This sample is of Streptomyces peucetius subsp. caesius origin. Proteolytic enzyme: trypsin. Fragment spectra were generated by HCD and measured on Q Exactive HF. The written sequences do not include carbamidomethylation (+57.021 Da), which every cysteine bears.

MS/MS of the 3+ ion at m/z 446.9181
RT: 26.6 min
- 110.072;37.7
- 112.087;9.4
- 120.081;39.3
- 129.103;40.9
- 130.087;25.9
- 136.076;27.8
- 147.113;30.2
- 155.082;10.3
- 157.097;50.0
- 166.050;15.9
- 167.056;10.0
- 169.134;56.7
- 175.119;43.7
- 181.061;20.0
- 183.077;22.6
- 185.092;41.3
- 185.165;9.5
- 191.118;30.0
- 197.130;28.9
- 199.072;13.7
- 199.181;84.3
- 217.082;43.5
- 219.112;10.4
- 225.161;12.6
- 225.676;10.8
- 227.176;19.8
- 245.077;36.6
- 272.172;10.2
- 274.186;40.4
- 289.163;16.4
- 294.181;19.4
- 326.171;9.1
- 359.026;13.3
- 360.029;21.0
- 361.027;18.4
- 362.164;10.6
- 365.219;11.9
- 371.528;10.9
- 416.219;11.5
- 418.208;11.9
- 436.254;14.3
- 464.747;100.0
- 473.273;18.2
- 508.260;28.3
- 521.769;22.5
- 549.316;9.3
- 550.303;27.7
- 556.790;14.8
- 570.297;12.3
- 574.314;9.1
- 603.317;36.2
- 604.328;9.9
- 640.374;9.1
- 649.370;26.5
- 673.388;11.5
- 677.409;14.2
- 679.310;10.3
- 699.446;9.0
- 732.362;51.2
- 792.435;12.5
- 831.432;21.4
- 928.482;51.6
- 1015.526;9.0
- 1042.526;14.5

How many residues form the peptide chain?
Peptide length = 12 residues.

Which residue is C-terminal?
R, arginine.

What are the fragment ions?
| m/z | ion |
|---|---|
| 175.119 | y1 +R |
| 289.163 | y2 +N |
| 418.208 | y3 +E |
| 603.317 | y5 +GK |
| 732.362 | y6 +E |
| 831.432 | y7 +V |
| 416.219 | y7^2 |
| 928.482 | y8 +P |
| 464.747 | y8^2 |
| 1015.526 | y9 +S |
| 508.260 | y9^2 |
| 556.790 | y10^2 +P |
| 371.528 | y10^3 |
| 227.176 | b2 +IL |
| 604.328 | y11-18^2 |
| 199.181 | a2 |
| 326.171 | internal PVE |
| 112.087 | imm. R-17 |

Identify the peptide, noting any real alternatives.
ILPSPVEGKENR (prob. 99%)